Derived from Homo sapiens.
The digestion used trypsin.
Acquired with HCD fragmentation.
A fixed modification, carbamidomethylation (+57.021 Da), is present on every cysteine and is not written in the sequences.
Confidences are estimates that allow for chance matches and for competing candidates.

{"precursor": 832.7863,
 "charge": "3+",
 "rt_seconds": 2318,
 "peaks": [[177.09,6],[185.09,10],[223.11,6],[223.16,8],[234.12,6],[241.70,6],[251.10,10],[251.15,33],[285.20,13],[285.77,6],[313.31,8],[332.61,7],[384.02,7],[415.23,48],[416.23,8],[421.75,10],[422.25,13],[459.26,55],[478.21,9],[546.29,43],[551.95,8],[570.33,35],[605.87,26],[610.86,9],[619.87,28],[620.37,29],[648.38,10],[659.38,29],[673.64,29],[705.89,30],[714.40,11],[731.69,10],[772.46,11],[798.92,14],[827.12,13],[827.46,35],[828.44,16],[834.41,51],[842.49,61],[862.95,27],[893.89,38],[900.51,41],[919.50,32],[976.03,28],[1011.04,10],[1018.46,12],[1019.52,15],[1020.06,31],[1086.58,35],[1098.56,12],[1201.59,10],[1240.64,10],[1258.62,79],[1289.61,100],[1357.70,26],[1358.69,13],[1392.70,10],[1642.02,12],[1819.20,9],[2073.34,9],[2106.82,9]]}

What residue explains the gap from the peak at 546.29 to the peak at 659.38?
Spacing 113.09 -> leucine or isoleucine (L/I), residue mass 113.08.

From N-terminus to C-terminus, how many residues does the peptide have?
The peptide is 25 residues long.

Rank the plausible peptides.
RKPSASSKPSLVGDGEGAILSPSQK
Match probability: 99%
Also possible: none in contention

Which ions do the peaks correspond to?
y4 at 459.26, y5 +S at 546.29, y6 +L at 659.38, y7 +I at 772.46, y8^2 +A at 422.25, y9 +G at 900.51, y11 +GE at 1086.58, y13 +GD at 1258.62, y14 +V at 1357.70, b2 +RK at 285.20, b7 at 714.40, b8 +K at 842.49, b8^2 at 421.75, b11^2 +PSL at 570.33, b12^2 +V at 619.87, b13^2 +G at 648.38, b14^2 +D at 705.89, b16^2 +GE at 798.92, b18^2 +GA at 862.95, b19^2 +I at 919.50, b20^2 +L at 976.03, y13-H2O at 1240.64, b12-H2O^2 at 610.86, b21-NH3^2 at 1011.04, prec-NH3^3 at 827.12, internal-PS at 185.09, b12^2 isotope at 620.37, prec-NH3^3 isotope at 827.46